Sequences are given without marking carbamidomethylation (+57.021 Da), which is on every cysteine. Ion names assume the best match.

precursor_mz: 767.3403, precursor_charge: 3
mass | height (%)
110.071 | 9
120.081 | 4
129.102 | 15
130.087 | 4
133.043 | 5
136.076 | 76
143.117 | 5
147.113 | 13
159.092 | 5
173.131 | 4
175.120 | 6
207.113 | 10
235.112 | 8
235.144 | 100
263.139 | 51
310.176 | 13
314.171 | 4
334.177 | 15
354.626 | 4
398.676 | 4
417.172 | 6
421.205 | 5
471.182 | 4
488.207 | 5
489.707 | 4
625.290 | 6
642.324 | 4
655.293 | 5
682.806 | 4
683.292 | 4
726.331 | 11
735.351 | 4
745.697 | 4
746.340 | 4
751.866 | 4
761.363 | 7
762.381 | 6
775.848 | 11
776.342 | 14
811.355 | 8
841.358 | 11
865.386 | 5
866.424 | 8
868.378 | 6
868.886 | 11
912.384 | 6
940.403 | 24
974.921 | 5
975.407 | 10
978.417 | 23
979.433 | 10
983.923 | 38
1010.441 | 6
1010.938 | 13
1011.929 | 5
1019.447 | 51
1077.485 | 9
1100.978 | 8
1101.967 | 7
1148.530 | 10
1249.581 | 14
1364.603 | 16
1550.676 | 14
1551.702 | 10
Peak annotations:
y(1) 147.113
y(2) 310.176
y(5) 655.293
y(6) 726.331
y(7) 841.358
y(8) 978.417
y(8) 2+ 489.707
y(9) 1077.485
y(10) 1148.530
y(11) 1249.581
y(11) 2+ 625.290
y(12) 1364.603
y(12) 2+ 682.806
y(13) 1550.676
y(13) 2+ 775.848
y(14) 2+ 811.355
y(15) 2+ 868.378
y(17) 2+ 940.403
y(18) 2+ 983.923
y(19) 2+ 1019.447
y(20) 2+ 1100.978
b(2) 263.139
b(3) 334.177
b(4) 421.205
y(1)-H2O 129.102
y(1)-NH3 130.087
y(18)-H2O 2+ 974.921
y(18)-NH3 2+ 975.407
y(19)-H2O 2+ 1010.441
y(19)-NH3 2+ 1010.938
a(2) 235.144
immonium H 110.071
immonium Y 136.076
immonium W 159.092
y(13) 2+ isotope 776.342
y(15) 2+ isotope 868.886
Shortlist: {"VYASGSNAWDTAVHDASEEYK": "99%"}
Theoretical neutral mass: 2299.0029 Da
Matched intensity: 80%
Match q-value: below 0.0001
From protein: Putative transmembrane protein 222-like (tmem222b, A0A2U9BLB2)
Residues: 89-109
Protein's organism: Scophthalmus maximus
Neutral mass: 2298.999 Da
Residues the ladder does not order: G5-S6, S17-E19

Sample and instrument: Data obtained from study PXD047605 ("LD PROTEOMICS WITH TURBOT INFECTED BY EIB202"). Sample from Scophthalmus maximus. Experimental condition: material: liver lipid droplets; time: 48 hours post-injection; treatment: PBS injection (control). The digest was prepared with trypsin. The measurements used Q Exactive HF as the mass spectrometer and HCD for fragmentation.